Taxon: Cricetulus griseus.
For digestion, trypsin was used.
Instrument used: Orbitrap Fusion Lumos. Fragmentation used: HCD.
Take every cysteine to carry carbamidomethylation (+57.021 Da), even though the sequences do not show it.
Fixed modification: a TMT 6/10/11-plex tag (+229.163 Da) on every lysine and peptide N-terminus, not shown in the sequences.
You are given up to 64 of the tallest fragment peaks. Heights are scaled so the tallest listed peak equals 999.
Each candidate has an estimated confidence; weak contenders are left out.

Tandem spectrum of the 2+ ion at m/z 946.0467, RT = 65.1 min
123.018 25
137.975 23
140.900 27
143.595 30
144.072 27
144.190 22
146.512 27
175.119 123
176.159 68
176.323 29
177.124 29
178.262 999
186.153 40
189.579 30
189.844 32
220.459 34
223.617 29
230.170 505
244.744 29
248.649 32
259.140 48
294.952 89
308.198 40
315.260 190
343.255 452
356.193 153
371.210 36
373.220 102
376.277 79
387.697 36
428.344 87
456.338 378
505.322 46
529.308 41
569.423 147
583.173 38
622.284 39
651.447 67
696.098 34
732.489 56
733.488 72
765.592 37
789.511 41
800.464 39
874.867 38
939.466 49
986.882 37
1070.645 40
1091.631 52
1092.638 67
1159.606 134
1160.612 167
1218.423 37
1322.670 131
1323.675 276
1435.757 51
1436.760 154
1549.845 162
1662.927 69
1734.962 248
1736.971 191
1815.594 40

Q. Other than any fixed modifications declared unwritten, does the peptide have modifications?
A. The answer is no.

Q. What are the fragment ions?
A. y1 at 175.119; y3 at 373.220; y5 at 529.308; y8 at 800.464; y12 at 1159.606; y13 at 1322.670; y14 at 1435.757; b1 at 343.255; b2 at 456.338; b3 at 569.423; b4 at 732.489; b5 at 789.511; b8 at 1091.631; y2-NH3 at 259.140; y3-NH3 at 356.193; a1 at 315.260; a2 at 428.344; tag ion at 230.170; b8 isotope at 1092.638; y12 isotope at 1160.612

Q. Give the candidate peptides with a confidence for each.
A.
1. LLIYGTSNLASGVPTR, 0.99

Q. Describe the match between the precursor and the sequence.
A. Theoretical m/z = 946.0462, thus error = +0.6 ppm.

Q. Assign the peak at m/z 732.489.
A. The m/z 732.489 peak is b4, meaning the first 4 residues (LLIY), charge 1+.